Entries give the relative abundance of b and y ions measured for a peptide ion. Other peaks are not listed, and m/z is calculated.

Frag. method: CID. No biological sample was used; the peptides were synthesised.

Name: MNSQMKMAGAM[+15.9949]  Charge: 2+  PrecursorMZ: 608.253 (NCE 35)
166.0532=1 "y1", 237.0903=178 "y2", 246.0907=389 "b2"
294.1118=487 "y3", 333.1227=150 "b3", 365.1489=287 "y4"
378.1661=4 "y7²⁺", 426.1823=61 "b7²⁺", 442.1954=44 "y8²⁺"
461.1813=224 "b4", 485.7114=163 "y9²⁺", 490.2115=18 "b9²⁺"
496.1894=319 "y5", 525.7301=156 "b10²⁺", 542.7328=327 "y10²⁺"
592.2218=374 "b5", 624.2844=789 "y6", 720.3168=156 "b6"
755.3249=769 "y7", 851.3572=302 "b7", 883.3834=287 "y8"
922.3943=999 "b8", 970.4155=940 "y9", 979.4158=169 "b9"
1050.4529=761 "b10", 1084.4584=80 "y10"

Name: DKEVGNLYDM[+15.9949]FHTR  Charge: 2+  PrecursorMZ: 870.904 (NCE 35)
244.1292=5 "b2", 276.1666=55 "y2", 373.1718=105 "b3"
413.2256=110 "y3", 472.2402=151 "b4", 493.2134=13 "y7²⁺"
529.2617=59 "b5", 549.7555=8 "y8²⁺", 560.2939=160 "y4"
591.2608=10 "b10²⁺", 635.2877=37 "y10²⁺", 643.3046=322 "b6"
684.8219=130 "y11²⁺", 707.3293=649 "y5", 733.3245=8 "b12²⁺"
749.3432=233 "y12²⁺", 756.3887=186 "b7", 813.3907=999 "y13²⁺"
822.3563=336 "y6", 919.4520=125 "b8", 985.4196=570 "y7"
1034.4789=675 "b9", 1098.5037=259 "y8", 1181.5143=39 "b10"
1212.5466=174 "y9", 1269.5681=640 "y10", 1328.5828=45 "b11"
1368.6365=310 "y11", 1465.6416=90 "b12", 1497.6791=86 "y12"
1566.6893=53 "b13"

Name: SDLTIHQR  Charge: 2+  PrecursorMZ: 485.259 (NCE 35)
175.1190=105 "y1", 203.0663=61 "b2", 277.1639=55 "y4²⁺"
303.1775=324 "y2", 316.1503=113 "b3", 327.6877=168 "y5²⁺"
334.1741=9 "b6²⁺", 384.2298=999 "y6²⁺", 398.2034=27 "b7²⁺"
417.1980=219 "b4", 440.2365=837 "y3", 530.2820=46 "b5"
553.3205=484 "y4", 654.3682=575 "y5", 667.3409=209 "b6"
767.4523=104 "y6", 795.3995=86 "b7", 882.4792=9 "y7"

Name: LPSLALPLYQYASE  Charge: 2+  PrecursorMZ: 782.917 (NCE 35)
235.0925=67 "y2", 298.1761=15 "b3", 306.1296=30 "y3"
411.2602=25 "b4", 469.1929=81 "y4", 482.2973=120 "b5"
595.3813=817 "b6", 597.2515=138 "y5", 692.4341=15 "b7"
760.3148=105 "y6", 805.5182=106 "b8", 873.3989=10 "y7"
968.5815=171 "b9", 970.4517=999 "y8", 1083.5356=110 "y9"
1096.6401=230 "b10", 1154.5729=26 "y10", 1259.7035=93 "b11"
1267.6569=5 "y11", 1330.7406=248 "b12", 1354.6890=1 "y12"
1417.7726=30 "b13"

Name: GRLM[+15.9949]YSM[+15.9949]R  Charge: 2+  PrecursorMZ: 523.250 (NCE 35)
175.1190=272 "y1", 214.1299=295 "b2", 319.1600=34 "b5²⁺"
322.1544=81 "y2", 327.2139=128 "b3", 360.1462=51 "y5²⁺"
409.1864=337 "y3", 416.6882=572 "y6²⁺", 436.1937=215 "b7²⁺"
474.2493=999 "b4", 494.7388=923 "y7²⁺", 572.2497=317 "y4"
637.3126=298 "b5", 719.2851=245 "y5", 724.3447=203 "b6"
832.3692=579 "y6", 871.3801=658 "b7", 988.4703=6 "y7"

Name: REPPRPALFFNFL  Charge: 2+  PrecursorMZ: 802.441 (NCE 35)
279.1703=18 "y2", 286.1510=266 "b2", 367.2088=9 "b6²⁺"
383.2037=15 "b3", 393.2133=17 "y3", 402.7274=15 "b7²⁺"
459.2694=27 "b8²⁺", 480.2565=22 "b4", 532.8036=57 "b9²⁺"
540.2817=22 "y4", 562.8162=19 "y9²⁺", 606.3378=58 "b10²⁺"
611.3426=34 "y10²⁺", 636.3576=141 "b5", 659.8690=44 "y11²⁺"
663.3593=276 "b11²⁺", 687.3501=48 "y5", 724.3903=89 "y12²⁺"
733.4104=36 "b6", 736.8935=280 "b12²⁺", 804.4475=2 "b7"
871.4713=6 "y7", 917.5316=13 "b8", 968.5240=108 "y8"
1064.6000=6 "b9", 1124.6251=97 "y9", 1211.6683=19 "b10"
1221.6779=18 "y10", 1318.7307=999 "y11", 1325.7113=10 "b11"
1447.7732=99 "y12", 1472.7798=2 "b12"

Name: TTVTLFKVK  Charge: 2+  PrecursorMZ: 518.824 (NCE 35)
147.1128=8 "y1", 203.1026=198 "b2", 246.1812=99 "y2"
261.1759=1 "y4²⁺", 302.1711=22 "b3", 317.7180=6 "y5²⁺"
368.2418=26 "y6²⁺", 374.2762=103 "y3", 403.2187=77 "b4"
417.7760=641 "y7²⁺", 468.2999=214 "y8²⁺", 521.3446=9 "y4"
634.4286=355 "y5", 663.3712=27 "b6", 735.4763=999 "y6"
791.4662=23 "b7", 834.5447=759 "y7", 890.5346=189 "b8"
935.5924=17 "y8"

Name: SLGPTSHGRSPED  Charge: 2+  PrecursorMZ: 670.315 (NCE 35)
201.1234=4 "b2", 258.1448=6 "b3", 263.0874=5 "y2"
355.1976=3 "b4", 360.1401=76 "y3", 369.1825=3 "b8²⁺"
399.1805=11 "y7²⁺", 442.6965=32 "y8²⁺", 447.1722=46 "y4"
447.2330=46 "b9²⁺", 456.2453=9 "b5", 490.7491=27 "b10²⁺"
493.2203=14 "y9²⁺", 541.7467=272 "y10²⁺", 543.2773=22 "b6"
570.2574=999 "y11²⁺", 603.2733=27 "y5", 603.7968=364 "b12²⁺"
626.7994=78 "y12²⁺", 660.2947=220 "y6", 680.3362=35 "b7"
737.3577=18 "b8", 797.3536=170 "y7", 884.3857=106 "y8"
893.4588=76 "b9", 980.4908=103 "b10", 985.4333=24 "y9"
1077.5436=1 "b11", 1082.4861=29 "y10", 1139.5076=62 "y11"
1206.5862=1 "b12"